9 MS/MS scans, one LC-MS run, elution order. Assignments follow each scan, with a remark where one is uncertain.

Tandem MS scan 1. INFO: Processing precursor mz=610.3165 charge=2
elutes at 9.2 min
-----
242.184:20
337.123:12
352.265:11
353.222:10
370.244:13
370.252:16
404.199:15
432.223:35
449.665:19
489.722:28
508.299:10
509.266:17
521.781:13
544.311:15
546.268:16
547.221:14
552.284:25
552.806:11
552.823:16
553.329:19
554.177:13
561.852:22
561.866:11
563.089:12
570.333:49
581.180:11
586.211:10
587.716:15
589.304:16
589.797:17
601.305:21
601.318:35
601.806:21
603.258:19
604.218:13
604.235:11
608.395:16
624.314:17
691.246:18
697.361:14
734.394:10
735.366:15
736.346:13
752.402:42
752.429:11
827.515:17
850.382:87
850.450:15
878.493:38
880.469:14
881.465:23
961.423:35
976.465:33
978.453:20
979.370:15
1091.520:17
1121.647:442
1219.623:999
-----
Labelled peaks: nothing assigned
Interpretation: no peptide assigned
Precursor neutral mass: 1218.618 Da

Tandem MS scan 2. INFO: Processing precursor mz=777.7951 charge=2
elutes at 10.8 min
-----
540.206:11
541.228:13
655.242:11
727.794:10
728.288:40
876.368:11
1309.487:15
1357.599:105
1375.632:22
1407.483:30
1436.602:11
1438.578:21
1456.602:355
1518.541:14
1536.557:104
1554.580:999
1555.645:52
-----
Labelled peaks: 540.206 -> y(4) | 541.228 -> y(9)-H3PO4^2 | 1407.483 -> y(12) | 1554.580 -> p
Interpretation: FNGGHS[Phospho]PTHS[Phospho]PEK
Estimated confidence: 85%
Next best: none of these [15%]
Formula: C60H89N19O26P2
Calculated monoisotopic mass: 1553.5701 Da
Protein: CD2-associated protein (CD2AP, Q9Y5K6)
Position in protein: 505-517
Precursor neutral mass: 1553.576 Da
Residues the ladder does not order: N2-H9, S10-K13

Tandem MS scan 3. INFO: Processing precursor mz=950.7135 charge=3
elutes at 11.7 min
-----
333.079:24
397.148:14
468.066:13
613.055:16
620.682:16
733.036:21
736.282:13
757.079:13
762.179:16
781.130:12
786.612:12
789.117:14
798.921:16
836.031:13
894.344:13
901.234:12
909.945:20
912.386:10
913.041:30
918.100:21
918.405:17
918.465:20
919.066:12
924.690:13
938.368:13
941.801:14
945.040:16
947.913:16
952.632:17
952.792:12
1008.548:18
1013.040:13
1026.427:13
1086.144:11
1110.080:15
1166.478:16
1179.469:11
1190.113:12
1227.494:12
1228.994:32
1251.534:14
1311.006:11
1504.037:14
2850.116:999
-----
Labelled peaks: 397.148 -> b(3) | 736.282 -> y(13)^2 | 945.040 -> p-NH3^3 | 1227.494 -> y(24)^2 | 1251.534 -> b(13) | 1311.006 -> y(25)^2
Interpretation: TKS[Phospho]PPASSAASADQHSQSGSSS[Phospho]DNTER
Estimated confidence: 10%
Next best: TKS[Phospho]PPASSAASADQHSQSGSS[Phospho]SDNTER [10%]; TKS[Phospho]PPASSAASADQHSQSGS[Phospho]SSDNTER [10%]; TKS[Phospho]PPASSAASADQHSQS[Phospho]GSSSDNTER [10%]; none of these [60%]
Positional isomers that this scan does not fully resolve.
Precursor neutral mass: 2849.119 Da

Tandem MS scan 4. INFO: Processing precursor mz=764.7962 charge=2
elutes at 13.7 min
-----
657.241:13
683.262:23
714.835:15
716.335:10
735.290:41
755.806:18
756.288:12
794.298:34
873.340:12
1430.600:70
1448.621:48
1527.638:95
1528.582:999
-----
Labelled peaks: 657.241 -> b(5) | 735.290 -> y(5) | 756.288 -> p-NH3^2 | 794.298 -> b(6) | 873.340 -> b(7)-H2O | 1528.582 -> p
Interpretation: GAY[Phospho]REHPY[Phospho]GRY
Estimated confidence: 30%
Next best: GAY[Phospho]REHPYGRY[Phospho] [30%]; none of these [40%]
Positional isomers that this scan does not fully resolve.
Precursor neutral mass: 1527.578 Da

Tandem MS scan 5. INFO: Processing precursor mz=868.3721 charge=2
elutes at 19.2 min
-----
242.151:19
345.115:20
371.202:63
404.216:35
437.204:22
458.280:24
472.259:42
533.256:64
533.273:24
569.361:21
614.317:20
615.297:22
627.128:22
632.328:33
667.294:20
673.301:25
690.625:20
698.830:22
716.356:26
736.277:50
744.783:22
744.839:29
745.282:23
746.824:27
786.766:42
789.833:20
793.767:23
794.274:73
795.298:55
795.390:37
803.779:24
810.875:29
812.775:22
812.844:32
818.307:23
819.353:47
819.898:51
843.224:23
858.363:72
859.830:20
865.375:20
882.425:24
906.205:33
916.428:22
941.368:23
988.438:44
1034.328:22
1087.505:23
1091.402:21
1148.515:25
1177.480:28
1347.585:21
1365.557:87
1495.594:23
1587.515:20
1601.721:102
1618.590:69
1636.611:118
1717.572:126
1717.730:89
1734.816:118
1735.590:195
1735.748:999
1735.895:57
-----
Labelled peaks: 242.151 -> b(2) | 404.216 -> y(3) | 533.256 -> y(4) | 614.317 -> y(5)-H2O | 615.297 -> y(5)-NH3 | 632.328 -> y(5) | 795.390 -> y(6) | 882.425 -> y(7) | 941.368 -> b(8) | 1177.480 -> y(9) | 1365.557 -> y(11) | 1735.748 -> p
Interpretation: LQETSS[Phospho]QSYVEEQK
Estimated confidence: 80%
Next best: none of these [20%]
Precursor neutral mass: 1734.730 Da

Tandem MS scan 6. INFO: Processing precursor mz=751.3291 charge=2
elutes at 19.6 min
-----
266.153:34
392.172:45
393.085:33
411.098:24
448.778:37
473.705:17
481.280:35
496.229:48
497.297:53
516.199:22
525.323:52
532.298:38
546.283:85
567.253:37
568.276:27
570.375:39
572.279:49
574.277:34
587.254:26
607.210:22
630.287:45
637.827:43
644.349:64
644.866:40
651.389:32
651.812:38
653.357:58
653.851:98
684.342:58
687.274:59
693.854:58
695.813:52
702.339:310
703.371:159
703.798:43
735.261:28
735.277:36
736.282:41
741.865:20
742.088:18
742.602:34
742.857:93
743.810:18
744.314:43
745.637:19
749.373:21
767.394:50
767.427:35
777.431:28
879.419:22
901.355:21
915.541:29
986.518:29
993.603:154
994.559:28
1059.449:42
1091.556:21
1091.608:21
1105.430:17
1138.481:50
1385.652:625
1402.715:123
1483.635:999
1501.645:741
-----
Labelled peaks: 393.085 -> b(3)-H2O | 411.098 -> b(3) | 448.778 -> y(8)-H3PO4^2 | 497.297 -> y(9)-H3PO4^2 | 546.283 -> y(9)^2 | 607.210 -> b(5) | 637.827 -> y(11)-H3PO4^2 | 702.339 -> p-H3PO4^2 | 735.277 -> b(6) | 749.373 -> y(6)-H2O | 767.394 -> y(6) | 993.603 -> y(9)-H3PO4 | 1091.556 -> y(9) | 1501.645 -> p
Interpretation: ENS[Phospho]PVQSIRS[Phospho]PK
Estimated confidence: 75%
Next best: ENS[Phospho]PVQS[Phospho]IRSPK [15%]
Positional isomers that this scan does not fully resolve.
Protein: Treslin (TICRR, Q7Z2Z1)
Position in protein: 1055-1066
Precursor neutral mass: 1500.644 Da

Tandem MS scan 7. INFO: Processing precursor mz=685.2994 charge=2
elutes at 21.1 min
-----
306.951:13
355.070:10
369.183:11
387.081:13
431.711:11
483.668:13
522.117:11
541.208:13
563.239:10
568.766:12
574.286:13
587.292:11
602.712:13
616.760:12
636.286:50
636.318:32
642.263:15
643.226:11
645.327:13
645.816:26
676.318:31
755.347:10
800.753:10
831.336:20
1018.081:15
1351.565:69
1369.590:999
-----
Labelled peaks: 676.318 -> y(6) | 1369.590 -> p
Interpretation: [Acetyl]-TGLC[Carbamidomethyl]GYSAPDMR
Estimated confidence: 50%
Next best: none of these [50%]
Precursor neutral mass: 1368.584 Da

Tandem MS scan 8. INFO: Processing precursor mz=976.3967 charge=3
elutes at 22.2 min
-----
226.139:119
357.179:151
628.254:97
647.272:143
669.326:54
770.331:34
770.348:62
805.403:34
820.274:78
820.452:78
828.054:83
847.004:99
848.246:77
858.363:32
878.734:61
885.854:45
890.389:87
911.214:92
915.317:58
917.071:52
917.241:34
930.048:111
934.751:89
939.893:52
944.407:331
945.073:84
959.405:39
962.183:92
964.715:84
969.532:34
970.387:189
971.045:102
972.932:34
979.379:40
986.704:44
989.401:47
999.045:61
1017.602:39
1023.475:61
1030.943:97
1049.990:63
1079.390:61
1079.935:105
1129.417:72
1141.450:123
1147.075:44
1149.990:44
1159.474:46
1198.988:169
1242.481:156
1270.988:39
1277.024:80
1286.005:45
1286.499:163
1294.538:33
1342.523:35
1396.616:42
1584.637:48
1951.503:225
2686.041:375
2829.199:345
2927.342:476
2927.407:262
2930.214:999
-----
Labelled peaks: 357.179 -> b(3) | 628.254 -> b(6)-H2O | 647.272 -> y(10)^2 | 770.331 -> y(6) | 858.363 -> b(8) | 959.405 -> b(9) | 970.387 -> p-H2O^3 | 1141.450 -> y(20)^2 | 1149.990 -> y(21)-H3PO4^2 | 1198.988 -> y(21)^2 | 1242.481 -> y(22)^2 | 1277.024 -> y(23)-H2O^2 | 1286.005 -> y(23)^2 | 1294.538 -> y(24)-H3PO4^2 | 2686.041 -> y(24)
Interpretation: LQDSSDPDTGSEEEGSSRLS[Phospho]PPHS[Phospho]PR
Estimated confidence: 45%
Next best: LQDSSDPDTGSEEEGSS[Phospho]RLSPPHS[Phospho]PR [15%]; LQDSSDPDTGSEEEGS[Phospho]SRLSPPHS[Phospho]PR [10%]; LQDSSDPDTGS[Phospho]EEEGSSRLSPPHS[Phospho]PR [10%]; none of these [20%]
Positional isomers that this scan does not fully resolve.
Protein: Rho guanine nucleotide exchange factor 2 (ARHGEF2, Q92974)
Position in protein: 937-962
Precursor neutral mass: 2926.168 Da

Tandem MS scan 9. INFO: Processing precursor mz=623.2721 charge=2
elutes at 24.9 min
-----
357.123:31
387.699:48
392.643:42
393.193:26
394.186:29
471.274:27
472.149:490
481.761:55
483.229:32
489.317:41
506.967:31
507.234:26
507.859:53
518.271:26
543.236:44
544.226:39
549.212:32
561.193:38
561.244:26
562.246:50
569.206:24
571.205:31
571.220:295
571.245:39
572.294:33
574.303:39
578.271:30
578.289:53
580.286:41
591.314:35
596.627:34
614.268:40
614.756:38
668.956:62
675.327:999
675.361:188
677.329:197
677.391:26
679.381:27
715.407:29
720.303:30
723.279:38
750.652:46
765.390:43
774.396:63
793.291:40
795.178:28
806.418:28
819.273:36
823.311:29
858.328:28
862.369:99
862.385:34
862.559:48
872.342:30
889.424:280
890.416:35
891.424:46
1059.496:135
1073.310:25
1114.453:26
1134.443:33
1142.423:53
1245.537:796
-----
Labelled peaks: 357.123 -> b(2) | 387.699 -> y(7)^2 | 393.193 -> y(3) | 472.149 -> b(3) | 507.234 -> y(4) | 561.244 -> y(5)-NH3 | 571.220 -> b(4) | 578.271 -> y(5) | 614.268 -> p-H2O^2 | 614.756 -> p-NH3^2 | 675.327 -> y(6) | 774.396 -> y(7) | 889.424 -> y(8) | 1114.453 -> y(9)-H2O | 1245.537 -> p
Interpretation: LY[Phospho]DVPANSMR
Estimated confidence: 99%
Next best: nothing close
Formula: C50H81N14O19PS
Calculated monoisotopic mass: 1244.5261 Da
Protein: Mitotic checkpoint protein BUB3 (BUB3, O43684)
Position in protein: 41-50
Precursor neutral mass: 1244.530 Da
Residues the ladder does not order: L1-Y2, S8-R10

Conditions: The biological material was derived from Homo sapiens. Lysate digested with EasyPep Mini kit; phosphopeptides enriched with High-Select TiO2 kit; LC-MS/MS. The sample: strain: HEK293T; material: cell lysate; extract: TiO2 phosphopeptide enrichment. Proteins were cut into peptides with trypsin.